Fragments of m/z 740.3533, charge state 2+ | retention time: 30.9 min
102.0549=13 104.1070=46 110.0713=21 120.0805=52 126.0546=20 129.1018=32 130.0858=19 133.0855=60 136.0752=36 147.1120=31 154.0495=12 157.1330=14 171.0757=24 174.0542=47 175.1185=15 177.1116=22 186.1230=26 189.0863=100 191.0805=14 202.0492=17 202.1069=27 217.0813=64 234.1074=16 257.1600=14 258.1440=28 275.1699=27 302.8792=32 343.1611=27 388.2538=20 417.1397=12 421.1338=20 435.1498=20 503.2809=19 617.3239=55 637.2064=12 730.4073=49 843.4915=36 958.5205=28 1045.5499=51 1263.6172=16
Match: SEW[+31.9898]SDLLNDLQK (90%)
Mods: dioxidation on W3
Formula: C63H98N16O25
Calculated mass: 1478.6889 Da
Explained intensity: 58%
Bonds covered: 10 of 11
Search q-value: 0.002
From protein: ATP-dependent 6-phosphofructokinase, muscle type (Pfkm, P47857)
Protein positions: 130-141
Measured neutral mass: 1478.692 Da
Stretches of unproven order: S1-E2
Interpreted peaks: {"y(1) +K": 147.1120, "y(2) +Q": 275.1699, "y(3) +L": 388.2538, "y(4) +D": 503.2809, "y(5) +N": 617.3239, "y(6) +L": 730.4073, "y(7) +L": 843.4915, "y(8) +D": 958.5205, "y(9) +S": 1045.5499, "y(10) +W[+31.9898]": 1263.6172, "b(2) +SE": 217.0813, "b(3) +W[+31.9898]": 435.1498, "b(5) +SD": 637.2064, "y(1)-H2O": 129.1018, "y(1)-NH3": 130.0858, "y(2)-H2O": 257.1600, "y(2)-NH3": 258.1440, "b(3)-H2O": 417.1397, "a(2)": 189.0863, "LND internal": 343.1611, "W[+31.9898]SD internal": 421.1338, "Imm-E": 102.0549}

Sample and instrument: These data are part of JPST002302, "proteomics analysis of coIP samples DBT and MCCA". The sample derives from Mus musculus. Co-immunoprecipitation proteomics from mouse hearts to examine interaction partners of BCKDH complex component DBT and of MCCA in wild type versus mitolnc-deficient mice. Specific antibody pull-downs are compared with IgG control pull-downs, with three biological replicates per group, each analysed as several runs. Sample conditions: treatment: anti-MCCA antibody pull-down. Protein digestion was performed with trypsin. Fragmentation was carried out by HCD, with Q Exactive as the instrument.